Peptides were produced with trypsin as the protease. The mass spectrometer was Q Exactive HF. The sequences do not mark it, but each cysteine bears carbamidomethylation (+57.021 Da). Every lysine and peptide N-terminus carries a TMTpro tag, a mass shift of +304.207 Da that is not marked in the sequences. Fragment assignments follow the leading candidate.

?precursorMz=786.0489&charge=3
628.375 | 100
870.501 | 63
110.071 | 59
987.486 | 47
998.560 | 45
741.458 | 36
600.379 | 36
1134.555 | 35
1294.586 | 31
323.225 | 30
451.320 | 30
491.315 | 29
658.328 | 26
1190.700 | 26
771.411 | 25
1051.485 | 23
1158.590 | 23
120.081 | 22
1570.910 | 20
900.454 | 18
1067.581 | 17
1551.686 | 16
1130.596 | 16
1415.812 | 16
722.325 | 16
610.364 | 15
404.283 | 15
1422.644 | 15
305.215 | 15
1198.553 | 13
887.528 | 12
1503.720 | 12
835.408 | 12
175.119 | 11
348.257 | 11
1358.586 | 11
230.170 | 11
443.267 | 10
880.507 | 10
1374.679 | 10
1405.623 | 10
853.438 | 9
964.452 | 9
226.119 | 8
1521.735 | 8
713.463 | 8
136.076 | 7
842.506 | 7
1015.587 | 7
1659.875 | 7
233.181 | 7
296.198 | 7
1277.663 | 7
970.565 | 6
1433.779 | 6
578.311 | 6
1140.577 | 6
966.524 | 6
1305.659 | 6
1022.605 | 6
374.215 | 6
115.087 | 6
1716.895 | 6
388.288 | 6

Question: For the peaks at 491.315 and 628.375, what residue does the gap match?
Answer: Taking the difference yields 137.060, in agreement with histidine (H), residue mass 137.059.

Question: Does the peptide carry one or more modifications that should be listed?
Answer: Yes; oxidation on M14.

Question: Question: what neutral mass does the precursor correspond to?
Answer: Using (m/z − 1.00728) × 3, the mass is 2355.125 Da.

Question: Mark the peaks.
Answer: 175.119 is y1; 374.215 is y4; 722.325 is y7; 835.408 is y8; 964.452 is y9; 1051.485 is y10; 1198.553 is y11; 1358.586 is y12; 404.283 is b1; 491.315 is b2; 628.375 is b3; 741.458 is b4; 870.501 is b5; 998.560 is b6; 1158.590 is b7; 1305.659 is b8; 1521.735 is b10; 658.328 is y7-CH4SO; 771.411 is y8-CH4SO; 900.454 is y9-CH4SO; 987.486 is y10-CH4SO; 1134.555 is y11-CH4SO; 1294.586 is y12-CH4SO; 1422.644 is y13-CH4SO; 1551.686 is y14-CH4SO; 610.364 is b3-H2O; 1140.577 is b7-H2O; 1374.679 is b9-H2O; 1503.720 is b10-H2O; 600.379 is a3; 713.463 is a4; 842.506 is a5; 970.565 is a6; 1130.596 is a7; 1277.663 is a8; 110.071 is imm(H); 120.081 is imm(F); 305.215 is intact tag

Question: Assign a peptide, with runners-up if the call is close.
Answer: VSHLEQCFSELSNM[Oxidation]AAGR - secure

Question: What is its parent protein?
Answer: Spectrin beta chain (LOC314251, A6HCB4), residues 612 to 629 (other genes whose proteins hold it: 1).

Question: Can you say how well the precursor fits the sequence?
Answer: By calculation the m/z is 786.0497, which means an error of -1.0 ppm.